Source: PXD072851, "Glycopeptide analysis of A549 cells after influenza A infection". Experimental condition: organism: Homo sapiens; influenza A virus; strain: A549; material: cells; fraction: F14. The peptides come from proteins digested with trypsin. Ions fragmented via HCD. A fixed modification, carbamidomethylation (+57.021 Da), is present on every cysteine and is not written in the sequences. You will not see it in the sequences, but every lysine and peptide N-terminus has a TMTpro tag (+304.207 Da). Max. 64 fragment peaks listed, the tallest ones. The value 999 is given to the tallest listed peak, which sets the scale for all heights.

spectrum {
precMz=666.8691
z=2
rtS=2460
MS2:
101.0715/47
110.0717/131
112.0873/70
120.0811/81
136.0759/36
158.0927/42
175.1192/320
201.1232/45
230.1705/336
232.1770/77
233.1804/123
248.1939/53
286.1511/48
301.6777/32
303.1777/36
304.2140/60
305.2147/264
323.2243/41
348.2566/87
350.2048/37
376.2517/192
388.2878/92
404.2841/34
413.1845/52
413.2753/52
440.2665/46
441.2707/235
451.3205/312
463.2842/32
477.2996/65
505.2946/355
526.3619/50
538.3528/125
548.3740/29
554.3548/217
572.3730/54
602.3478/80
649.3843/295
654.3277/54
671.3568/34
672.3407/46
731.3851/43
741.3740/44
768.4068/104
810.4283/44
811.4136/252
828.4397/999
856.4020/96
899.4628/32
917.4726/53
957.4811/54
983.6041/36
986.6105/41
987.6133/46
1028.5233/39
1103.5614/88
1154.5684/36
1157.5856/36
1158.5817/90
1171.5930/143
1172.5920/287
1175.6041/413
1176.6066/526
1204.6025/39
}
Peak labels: y1 at 175.1192; y2 at 303.1777; y6 at 731.3851; y7 at 828.4397; y8 at 957.4811; b1 at 376.2517; b2 at 505.2946; b3 at 602.3478; b6 at 917.4726; y1-NH3 at 158.0927; y2-NH3 at 286.1511; y7-H2O at 810.4283; y7-NH3 at 811.4136; b6-H2O at 899.4628; a1 at 348.2566; a2 at 477.2996; int. PPMS at 413.1845; int. PPMSLQ at 654.3277; immonium Q at 101.0715; immonium R-NH3 at 112.0873; intact tag at 305.2147
Assignment: AEPPMSLQR
Est. probability: 0.99
Alternatives: none
Modified residues: only the fixed ones
Molecular formula: C51[13C]7H98N14[15N]2O17S
Precursor error: +3.3 ppm
Explained intensity: 40%
Species: Homo sapiens
Measured neutral mass: 1331.724 Da